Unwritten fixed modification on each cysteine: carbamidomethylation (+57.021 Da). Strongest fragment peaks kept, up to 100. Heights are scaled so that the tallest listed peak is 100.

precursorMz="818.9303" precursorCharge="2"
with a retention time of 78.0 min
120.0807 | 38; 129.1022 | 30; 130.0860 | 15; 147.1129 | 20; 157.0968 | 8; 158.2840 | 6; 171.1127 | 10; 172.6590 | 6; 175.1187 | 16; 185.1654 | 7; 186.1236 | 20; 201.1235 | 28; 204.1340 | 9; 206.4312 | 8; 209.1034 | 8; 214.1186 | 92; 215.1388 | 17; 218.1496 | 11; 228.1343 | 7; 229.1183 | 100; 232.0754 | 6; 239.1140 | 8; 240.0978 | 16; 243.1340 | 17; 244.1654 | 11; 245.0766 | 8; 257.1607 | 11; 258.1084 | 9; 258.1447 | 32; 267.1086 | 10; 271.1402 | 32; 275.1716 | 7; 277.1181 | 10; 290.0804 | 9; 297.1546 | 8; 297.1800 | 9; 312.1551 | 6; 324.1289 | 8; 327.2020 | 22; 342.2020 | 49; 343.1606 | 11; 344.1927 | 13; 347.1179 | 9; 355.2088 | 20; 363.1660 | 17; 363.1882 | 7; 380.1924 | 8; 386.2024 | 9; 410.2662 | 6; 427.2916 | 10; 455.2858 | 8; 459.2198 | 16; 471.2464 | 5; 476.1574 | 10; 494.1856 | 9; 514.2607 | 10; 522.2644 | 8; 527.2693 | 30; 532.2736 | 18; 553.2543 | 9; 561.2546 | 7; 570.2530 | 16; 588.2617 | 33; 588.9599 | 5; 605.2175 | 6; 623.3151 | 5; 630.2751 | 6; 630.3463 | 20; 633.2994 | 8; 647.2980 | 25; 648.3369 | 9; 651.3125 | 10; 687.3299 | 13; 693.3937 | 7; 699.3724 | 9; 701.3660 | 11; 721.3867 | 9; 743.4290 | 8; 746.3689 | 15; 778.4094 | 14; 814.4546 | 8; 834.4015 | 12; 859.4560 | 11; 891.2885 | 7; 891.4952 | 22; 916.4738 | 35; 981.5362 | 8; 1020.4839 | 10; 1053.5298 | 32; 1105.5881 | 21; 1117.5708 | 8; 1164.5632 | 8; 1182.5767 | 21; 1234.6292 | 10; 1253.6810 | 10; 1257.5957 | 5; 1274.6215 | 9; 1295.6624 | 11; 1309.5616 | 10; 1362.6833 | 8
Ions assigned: 129.1022 [y1-H2O+]; 130.0860 [y1-NH3+]; 147.1129 [y1+]; 201.1235 [a2+]; 229.1183 [b2+]; 257.1607 [y2-H2O+]; 258.1447 [y2-NH3+]; 275.1716 [y2+]; 324.1289 [internal-EHG]; 342.2020 [b3+]; 380.1924 [internal-IEH]; 386.2024 [y3-NH3+]; 427.2916 [a4+]; 455.2858 [b4+]; 514.2607 [y4-H2O+]; 527.2693 [y9++]; 532.2736 [y4+]; 630.2751 [y5-NH3+]; 647.2980 [y5+]; 648.3369 [y11++]; 693.3937 [a6+]; 721.3867 [b6+]; 746.3689 [y6+]; 778.4094 [b7+]; 859.4560 [y7+]; 891.4952 [b8+]; 916.4738 [y8+]; 1053.5298 [y9+]; 1105.5881 [b10+]; 1164.5632 [y10-H2O+]; 1182.5767 [y10+]; 1234.6292 [b11+]; 1295.6624 [y11+]; 1362.6833 [b12+]
Call: VEIIEHGLVDEQQK, 99%
Mods: none | Chemical formula: C71H117N19O25 | Monoisotopic mass: 1635.8468 Da | Organism: Homo sapiens

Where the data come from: In terms of species, the sample is from Homo sapiens. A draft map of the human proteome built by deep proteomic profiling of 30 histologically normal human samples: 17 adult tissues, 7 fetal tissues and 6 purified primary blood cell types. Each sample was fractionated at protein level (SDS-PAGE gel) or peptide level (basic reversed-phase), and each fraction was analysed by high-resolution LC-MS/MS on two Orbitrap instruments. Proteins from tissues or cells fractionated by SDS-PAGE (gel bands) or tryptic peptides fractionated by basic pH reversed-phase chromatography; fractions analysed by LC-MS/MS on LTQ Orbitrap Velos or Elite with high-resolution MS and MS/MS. Sample conditions: clinical group: histologically normal; time: adult; material: CD4+ T cells; extract: basic reversed-phase peptide fractionation; method: basic reversed-phase fractionation, LTQ Orbitrap Elite; fraction: 11. Which fragmentation method? HCD.